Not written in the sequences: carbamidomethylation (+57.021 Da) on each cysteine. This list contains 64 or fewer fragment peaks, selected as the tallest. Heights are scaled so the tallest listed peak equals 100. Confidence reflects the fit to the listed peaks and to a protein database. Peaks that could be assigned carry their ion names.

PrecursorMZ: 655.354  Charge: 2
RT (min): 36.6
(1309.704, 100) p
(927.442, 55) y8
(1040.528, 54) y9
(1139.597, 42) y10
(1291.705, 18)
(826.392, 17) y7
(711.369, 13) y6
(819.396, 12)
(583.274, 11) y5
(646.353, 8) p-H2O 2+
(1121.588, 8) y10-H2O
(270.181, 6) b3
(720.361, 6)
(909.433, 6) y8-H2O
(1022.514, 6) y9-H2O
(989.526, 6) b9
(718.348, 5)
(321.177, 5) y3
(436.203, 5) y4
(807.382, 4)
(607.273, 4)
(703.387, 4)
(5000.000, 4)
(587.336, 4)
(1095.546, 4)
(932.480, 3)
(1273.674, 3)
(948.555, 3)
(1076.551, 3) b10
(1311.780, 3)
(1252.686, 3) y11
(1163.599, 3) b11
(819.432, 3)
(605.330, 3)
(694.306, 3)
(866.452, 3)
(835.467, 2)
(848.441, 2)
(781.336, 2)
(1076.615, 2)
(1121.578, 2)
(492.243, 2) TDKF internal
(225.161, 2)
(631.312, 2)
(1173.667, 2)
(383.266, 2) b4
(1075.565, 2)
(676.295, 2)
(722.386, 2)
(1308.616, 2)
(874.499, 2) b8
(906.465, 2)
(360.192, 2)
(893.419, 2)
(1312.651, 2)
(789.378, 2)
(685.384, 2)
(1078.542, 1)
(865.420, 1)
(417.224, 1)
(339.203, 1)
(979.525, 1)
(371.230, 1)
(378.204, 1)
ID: GIVLTDKFDSSK (0.99)
Modified residues: none | Chemical formula: C58H96N14O20 | Monoisotopic mass: 1308.6925 Da | Explained intensity: 73% | Residues whose order the peaks leave open: none

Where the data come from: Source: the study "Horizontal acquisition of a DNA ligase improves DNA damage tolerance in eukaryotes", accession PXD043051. The sample was sourced from Adineta vaga. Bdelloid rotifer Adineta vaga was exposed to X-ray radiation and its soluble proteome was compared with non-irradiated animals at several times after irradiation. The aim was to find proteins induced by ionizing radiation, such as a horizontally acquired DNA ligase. Sample details: material: whole animal soluble protein extract. Protein digestion was performed with trypsin. Measurements were performed with timsTOF Pro as the instrument.